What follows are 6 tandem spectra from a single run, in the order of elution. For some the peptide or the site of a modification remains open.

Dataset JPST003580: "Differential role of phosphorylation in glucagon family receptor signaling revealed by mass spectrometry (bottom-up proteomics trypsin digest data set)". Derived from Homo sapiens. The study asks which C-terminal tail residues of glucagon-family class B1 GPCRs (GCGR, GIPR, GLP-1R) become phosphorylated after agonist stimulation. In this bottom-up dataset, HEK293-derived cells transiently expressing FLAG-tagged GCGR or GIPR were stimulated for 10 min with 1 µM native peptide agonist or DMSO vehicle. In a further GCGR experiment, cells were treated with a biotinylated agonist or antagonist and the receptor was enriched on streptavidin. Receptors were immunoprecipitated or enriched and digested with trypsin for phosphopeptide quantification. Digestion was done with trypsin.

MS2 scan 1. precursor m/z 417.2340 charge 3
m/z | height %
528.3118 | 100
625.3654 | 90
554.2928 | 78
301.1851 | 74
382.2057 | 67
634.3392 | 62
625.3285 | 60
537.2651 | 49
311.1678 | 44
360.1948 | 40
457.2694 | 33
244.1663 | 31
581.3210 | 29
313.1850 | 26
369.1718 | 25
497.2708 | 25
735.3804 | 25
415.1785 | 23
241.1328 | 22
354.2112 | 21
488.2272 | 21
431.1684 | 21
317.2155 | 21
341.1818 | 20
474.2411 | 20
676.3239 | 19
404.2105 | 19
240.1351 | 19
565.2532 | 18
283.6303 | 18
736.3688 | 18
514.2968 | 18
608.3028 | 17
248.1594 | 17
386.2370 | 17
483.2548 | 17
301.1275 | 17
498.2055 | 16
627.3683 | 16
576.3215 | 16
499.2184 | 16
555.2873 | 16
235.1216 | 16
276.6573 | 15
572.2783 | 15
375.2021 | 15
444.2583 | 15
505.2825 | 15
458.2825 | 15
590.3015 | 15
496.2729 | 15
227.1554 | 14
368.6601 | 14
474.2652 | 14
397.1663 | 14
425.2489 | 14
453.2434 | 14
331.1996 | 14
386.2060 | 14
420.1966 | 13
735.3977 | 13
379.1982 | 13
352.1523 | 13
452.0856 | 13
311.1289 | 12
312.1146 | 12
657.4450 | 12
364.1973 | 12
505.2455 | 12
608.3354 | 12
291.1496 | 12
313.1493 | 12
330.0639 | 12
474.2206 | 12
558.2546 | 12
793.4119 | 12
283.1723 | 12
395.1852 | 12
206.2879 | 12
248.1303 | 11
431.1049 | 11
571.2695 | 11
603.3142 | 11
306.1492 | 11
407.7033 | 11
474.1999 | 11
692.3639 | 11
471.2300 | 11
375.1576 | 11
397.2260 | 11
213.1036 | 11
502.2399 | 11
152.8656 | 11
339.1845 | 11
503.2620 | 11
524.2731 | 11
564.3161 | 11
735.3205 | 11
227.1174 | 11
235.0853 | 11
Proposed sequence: [+57.0215]-AKPAEAPAAAAPK [0.65]
Assigned peaks:
244.1663 → y(2)
386.2370 → y(4)
457.2694 → y(5)
528.3118 → y(6)
625.3654 → y(7)
313.1850 → y(7)²⁺
497.2708 → y(11)²⁺
354.2112 → b(3)
425.2489 → b(4)
554.2928 → b(5)
625.3285 → b(6)
793.4119 → b(8)
608.3354 → y(7)-NH3
240.1351 → b(2)-NH3
537.2651 → b(5)-NH3
608.3028 → b(6)-NH3
311.1678 → APAA internal
382.2057 → PAAAA internal

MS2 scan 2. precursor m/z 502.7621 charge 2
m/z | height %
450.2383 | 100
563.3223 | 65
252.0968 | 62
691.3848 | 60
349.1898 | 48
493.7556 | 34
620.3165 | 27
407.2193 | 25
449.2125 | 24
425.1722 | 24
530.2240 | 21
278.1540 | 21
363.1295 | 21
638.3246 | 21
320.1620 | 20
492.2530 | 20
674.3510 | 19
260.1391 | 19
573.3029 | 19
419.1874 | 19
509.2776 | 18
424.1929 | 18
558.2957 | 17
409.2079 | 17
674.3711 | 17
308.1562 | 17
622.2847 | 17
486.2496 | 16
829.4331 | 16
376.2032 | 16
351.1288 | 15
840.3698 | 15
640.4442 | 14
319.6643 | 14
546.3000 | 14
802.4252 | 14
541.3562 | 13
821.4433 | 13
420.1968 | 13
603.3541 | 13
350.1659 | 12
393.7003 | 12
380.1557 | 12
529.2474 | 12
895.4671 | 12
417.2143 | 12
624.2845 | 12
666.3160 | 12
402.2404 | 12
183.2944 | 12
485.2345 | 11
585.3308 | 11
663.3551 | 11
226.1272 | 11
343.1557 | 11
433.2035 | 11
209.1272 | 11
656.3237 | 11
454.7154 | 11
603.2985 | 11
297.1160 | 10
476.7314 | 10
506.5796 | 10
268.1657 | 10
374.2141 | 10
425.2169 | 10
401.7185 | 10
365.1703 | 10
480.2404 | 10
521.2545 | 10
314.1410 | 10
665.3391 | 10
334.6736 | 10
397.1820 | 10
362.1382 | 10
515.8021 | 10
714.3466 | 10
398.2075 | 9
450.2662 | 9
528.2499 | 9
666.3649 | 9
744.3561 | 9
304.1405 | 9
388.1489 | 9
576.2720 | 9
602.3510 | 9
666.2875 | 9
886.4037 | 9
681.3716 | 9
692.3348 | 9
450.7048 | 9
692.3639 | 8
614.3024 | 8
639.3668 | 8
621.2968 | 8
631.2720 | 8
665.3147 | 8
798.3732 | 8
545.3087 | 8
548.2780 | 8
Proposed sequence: [+57.0215]-QQQLTAMK [0.70]
Assigned peaks:
278.1540 → y(2)
349.1898 → y(3)
450.2383 → y(4)
563.3223 → y(5)
691.3848 → y(6)
314.1410 → b(2)
545.3087 → y(5)-H2O
546.3000 → y(5)-NH3
674.3510 → y(6)-NH3
802.4252 → y(7)-NH3
297.1160 → b(2)-NH3
424.1929 → b(3)-H2O
425.1722 → b(3)-NH3
638.3246 → b(5)-H2O
493.7556 → precursor-H2O²⁺
417.2143 → LTAM internal

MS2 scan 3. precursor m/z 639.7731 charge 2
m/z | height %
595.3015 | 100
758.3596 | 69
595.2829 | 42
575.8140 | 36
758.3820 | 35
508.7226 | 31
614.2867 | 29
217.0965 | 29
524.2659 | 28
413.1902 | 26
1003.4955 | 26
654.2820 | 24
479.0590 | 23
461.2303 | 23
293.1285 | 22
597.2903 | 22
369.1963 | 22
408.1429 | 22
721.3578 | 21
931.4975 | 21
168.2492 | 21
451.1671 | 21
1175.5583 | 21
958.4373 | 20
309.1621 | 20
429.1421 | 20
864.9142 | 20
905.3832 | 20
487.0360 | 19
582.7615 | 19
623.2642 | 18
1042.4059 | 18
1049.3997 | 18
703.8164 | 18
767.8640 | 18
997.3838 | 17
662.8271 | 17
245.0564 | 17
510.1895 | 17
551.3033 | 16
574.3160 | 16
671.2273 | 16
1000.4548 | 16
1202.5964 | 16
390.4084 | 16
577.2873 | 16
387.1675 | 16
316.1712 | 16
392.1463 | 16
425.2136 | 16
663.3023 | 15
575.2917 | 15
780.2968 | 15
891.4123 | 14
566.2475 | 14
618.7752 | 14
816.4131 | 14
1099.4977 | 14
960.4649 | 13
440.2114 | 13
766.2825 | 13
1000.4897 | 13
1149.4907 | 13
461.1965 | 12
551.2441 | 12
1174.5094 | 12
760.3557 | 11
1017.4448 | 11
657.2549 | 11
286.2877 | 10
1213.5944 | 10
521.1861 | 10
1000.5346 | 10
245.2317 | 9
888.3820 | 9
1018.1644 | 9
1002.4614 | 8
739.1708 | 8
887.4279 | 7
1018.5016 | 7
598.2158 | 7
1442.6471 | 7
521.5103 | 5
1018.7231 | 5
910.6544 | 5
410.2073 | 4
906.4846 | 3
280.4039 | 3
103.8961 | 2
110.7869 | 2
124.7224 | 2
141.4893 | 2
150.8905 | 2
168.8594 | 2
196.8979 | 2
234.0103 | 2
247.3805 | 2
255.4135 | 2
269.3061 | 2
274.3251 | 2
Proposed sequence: DFEEYPEH[+57.0215]R [0.40]
Assigned peaks:
369.1963 → y(2)
595.3015 → y(4)
758.3596 → y(5)
508.7226 → y(7)²⁺
392.1463 → b(3)
521.1861 → b(4)
577.2873 → y(4)-H2O

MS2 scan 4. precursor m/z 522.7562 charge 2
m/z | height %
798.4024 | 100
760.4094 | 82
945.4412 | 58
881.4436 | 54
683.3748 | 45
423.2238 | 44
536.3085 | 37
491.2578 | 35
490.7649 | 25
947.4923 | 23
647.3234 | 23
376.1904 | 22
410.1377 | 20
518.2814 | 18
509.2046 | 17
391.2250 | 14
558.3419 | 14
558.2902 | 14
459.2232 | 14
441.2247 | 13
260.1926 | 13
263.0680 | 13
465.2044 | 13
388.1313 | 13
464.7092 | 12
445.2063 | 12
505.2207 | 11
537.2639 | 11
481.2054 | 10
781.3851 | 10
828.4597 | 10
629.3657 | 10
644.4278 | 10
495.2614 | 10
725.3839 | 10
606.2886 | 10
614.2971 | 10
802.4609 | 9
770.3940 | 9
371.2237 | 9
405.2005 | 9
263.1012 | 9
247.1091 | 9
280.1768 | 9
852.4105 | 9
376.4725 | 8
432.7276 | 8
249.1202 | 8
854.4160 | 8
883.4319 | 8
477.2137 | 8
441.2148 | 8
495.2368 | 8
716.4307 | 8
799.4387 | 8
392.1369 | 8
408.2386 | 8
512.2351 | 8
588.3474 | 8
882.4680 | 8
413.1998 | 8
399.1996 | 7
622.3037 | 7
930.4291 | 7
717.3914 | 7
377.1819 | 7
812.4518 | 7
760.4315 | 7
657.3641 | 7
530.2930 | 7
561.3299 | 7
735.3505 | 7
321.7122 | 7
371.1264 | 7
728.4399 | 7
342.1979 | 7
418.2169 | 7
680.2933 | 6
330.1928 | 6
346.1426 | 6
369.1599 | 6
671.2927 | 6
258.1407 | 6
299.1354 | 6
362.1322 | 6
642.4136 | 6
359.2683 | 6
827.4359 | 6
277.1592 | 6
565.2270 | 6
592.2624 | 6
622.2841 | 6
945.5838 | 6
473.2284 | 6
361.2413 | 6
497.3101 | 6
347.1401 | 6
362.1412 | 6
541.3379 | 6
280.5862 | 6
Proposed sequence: VM[+15.9949]DFLFEK [0.95]
Modified residues: oxidation on M2
Calculated monoisotopic mass: 1043.4998 Da
Backbone bonds with an ion: 5 of 7
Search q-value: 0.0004
Source protein: Glucagon receptor (GCGR, P47871)
Protein positions: 28-35
Order not fixed by the main ion series: F6-K8
Assigned peaks:
423.2238 → y(3)
536.3085 → y(4)
683.3748 → y(5)
342.1979 → y(5)²⁺
798.4024 → y(6)
945.4412 → y(7)
473.2284 → y(7)²⁺
247.1091 → b(2)
362.1412 → b(3)
509.2046 → b(4)
622.2841 → b(5)
258.1407 → y(2)-H2O
781.3851 → y(6)-NH3
881.4436 → y(7)-CH4SO
441.2247 → y(7)-CH4SO²⁺
464.7092 → y(7)-NH3²⁺
445.2063 → b(4)-CH4SO
558.2902 → b(5)-CH4SO
410.1377 → M[+15.9949]DF internal

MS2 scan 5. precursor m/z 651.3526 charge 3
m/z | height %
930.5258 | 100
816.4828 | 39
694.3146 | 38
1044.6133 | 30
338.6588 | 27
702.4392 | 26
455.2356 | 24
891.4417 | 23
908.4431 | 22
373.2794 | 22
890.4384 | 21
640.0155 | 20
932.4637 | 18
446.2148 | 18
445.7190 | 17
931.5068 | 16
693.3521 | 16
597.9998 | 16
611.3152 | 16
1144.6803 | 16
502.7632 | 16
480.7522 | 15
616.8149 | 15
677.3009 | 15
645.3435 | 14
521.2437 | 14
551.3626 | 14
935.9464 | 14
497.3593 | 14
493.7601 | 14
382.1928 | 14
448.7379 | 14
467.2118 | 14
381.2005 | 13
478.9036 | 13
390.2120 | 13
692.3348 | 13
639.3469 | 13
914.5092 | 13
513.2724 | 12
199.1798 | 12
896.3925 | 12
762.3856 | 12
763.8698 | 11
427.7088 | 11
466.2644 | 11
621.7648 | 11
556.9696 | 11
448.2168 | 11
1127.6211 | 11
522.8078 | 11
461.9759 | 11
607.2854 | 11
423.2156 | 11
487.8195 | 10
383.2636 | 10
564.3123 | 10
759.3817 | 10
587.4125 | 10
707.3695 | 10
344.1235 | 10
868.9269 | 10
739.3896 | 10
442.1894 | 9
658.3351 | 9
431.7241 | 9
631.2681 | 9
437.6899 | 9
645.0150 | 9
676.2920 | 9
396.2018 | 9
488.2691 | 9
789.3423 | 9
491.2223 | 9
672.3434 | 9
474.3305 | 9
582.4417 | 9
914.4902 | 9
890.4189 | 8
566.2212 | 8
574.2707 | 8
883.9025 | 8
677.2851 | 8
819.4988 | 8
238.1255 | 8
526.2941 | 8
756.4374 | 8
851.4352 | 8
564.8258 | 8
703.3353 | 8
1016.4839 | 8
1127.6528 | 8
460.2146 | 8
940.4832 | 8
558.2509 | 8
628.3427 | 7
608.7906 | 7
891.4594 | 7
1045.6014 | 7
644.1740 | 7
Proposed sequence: NSKYNSLTIN[+0.9840]NDITLLK [0.50]; NSKYNSLTINNDITLLK selected as M+1 [0.45]
Either deamidation, or the instrument picked a heavier isotope.
Source protein: Chymotrypsinogen A (P00766)
Protein positions: 91-107
Assigned peaks under the best match:
373.2794 → y(3)
474.3305 → y(4)
587.4125 → y(5)
702.4392 → y(6)
816.4828 → y(7)
931.5068 → y(8)
466.2644 → y(8)²⁺
1044.6133 → y(9)
522.8078 → y(9)²⁺
607.2854 → b(5)
694.3146 → b(6)
908.4431 → b(8)
914.4902 → y(8)-NH3
1127.6211 → y(10)-H2O
564.3123 → y(10)-H2O²⁺
676.2920 → b(6)-H2O
677.2851 → b(6)-NH3
338.6588 → b(6)-H2O²⁺
890.4384 → b(8)-H2O
445.7190 → b(8)-H2O²⁺
446.2148 → b(8)-NH3²⁺
502.7632 → b(9)-NH3²⁺
645.3435 → precursor-H2O³⁺
891.4417 → b(8)-H2O 13C

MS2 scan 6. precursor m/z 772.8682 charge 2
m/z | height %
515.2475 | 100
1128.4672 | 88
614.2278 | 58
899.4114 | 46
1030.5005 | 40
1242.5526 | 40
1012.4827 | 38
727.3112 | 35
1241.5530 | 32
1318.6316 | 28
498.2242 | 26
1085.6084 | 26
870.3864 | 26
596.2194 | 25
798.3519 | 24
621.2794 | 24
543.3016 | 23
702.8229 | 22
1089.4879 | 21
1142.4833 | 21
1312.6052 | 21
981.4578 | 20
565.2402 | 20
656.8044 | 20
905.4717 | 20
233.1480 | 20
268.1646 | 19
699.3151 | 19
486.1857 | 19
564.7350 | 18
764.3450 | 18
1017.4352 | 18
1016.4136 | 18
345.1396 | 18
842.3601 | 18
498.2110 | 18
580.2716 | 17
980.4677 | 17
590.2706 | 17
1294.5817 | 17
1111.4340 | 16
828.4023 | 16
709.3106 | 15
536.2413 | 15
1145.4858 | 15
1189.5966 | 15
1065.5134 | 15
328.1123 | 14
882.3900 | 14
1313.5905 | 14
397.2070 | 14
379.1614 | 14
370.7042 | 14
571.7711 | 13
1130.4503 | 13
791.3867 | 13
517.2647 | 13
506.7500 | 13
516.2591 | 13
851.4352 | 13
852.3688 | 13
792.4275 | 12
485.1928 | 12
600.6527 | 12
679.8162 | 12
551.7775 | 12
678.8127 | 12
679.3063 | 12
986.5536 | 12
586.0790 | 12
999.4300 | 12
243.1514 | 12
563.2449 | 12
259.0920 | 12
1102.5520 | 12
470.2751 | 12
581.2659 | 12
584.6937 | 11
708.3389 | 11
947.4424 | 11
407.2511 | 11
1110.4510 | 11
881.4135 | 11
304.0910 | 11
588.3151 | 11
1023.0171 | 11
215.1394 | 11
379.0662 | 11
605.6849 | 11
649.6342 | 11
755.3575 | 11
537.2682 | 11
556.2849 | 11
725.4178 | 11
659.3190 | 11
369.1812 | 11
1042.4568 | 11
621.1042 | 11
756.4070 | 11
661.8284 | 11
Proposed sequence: AVTNEPEEEELATL [0.90]
Modified residues: none
Calculated monoisotopic mass: 1543.7253 Da
Backbone bonds with an ion: 6 of 13
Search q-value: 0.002
Source protein: Methionine--tRNA ligase, cytoplasmic (MARS1, P56192)
Protein positions: 215-228
Order not fixed by the main ion series: A1-E5, P6-E8, T13-L14
Assigned peaks:
233.1480 → y(2)
1030.5005 → y(9)
515.2475 → b(5)
870.3864 → b(8)
999.4300 → b(9)
1128.4672 → b(10)
1241.5530 → b(11)
1312.6052 → b(12)
215.1394 → y(2)-H2O
1012.4827 → y(9)-H2O
369.1812 → b(4)-NH3
498.2242 → b(5)-NH3
852.3688 → b(8)-H2O
1110.4510 → b(10)-H2O
1111.4340 → b(10)-NH3
1294.5817 → b(12)-H2O
764.3450 → precursor-NH3²⁺
345.1396 → TNE internal
485.1928 → EPEE internal
614.2278 → PEEEE internal
1242.5526 → b(11) 13C